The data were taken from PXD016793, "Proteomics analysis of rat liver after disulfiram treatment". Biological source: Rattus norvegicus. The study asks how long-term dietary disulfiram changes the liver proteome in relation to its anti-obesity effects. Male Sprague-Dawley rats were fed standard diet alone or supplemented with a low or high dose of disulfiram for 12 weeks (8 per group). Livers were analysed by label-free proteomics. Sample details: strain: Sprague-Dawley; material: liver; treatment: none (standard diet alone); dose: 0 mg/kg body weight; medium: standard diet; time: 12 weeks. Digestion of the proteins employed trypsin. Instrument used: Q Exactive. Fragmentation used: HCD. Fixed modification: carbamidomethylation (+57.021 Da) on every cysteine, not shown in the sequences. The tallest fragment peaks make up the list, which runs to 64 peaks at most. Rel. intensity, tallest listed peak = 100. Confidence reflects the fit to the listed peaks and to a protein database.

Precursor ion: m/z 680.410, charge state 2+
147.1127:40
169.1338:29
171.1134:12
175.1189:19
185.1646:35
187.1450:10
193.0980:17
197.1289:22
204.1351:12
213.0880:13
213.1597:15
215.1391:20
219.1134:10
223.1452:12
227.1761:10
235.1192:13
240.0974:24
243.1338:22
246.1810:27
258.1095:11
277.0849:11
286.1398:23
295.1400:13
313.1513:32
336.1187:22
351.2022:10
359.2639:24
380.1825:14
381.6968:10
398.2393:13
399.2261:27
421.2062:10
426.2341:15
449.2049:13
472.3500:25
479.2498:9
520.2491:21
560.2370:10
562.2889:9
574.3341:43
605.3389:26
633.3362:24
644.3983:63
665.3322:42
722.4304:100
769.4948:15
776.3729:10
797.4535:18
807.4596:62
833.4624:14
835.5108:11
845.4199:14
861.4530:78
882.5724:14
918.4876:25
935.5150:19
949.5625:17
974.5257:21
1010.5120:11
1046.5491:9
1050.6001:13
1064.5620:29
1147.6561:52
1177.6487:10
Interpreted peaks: {"722.4304": "y(6)", "1147.6561": "y(10)", "574.3341": "y(10)^2", "185.1646": "a(2)", "313.1513": "PTN internal", "175.1189": "y(1)", "949.5625": "y(8)", "213.1597": "b(2)", "426.2341": "PTNL internal", "295.1400": "PTN-H2O internal", "1050.6001": "y(9)", "835.5108": "y(7)"}
Assignment: LVPTNLPHLVTR - very high
Modifications: none
Formula: C62H106N18O16
Matched intensity: 26%
Bonds covered: 6 of 11
Cleavage: one end was not made by the enzyme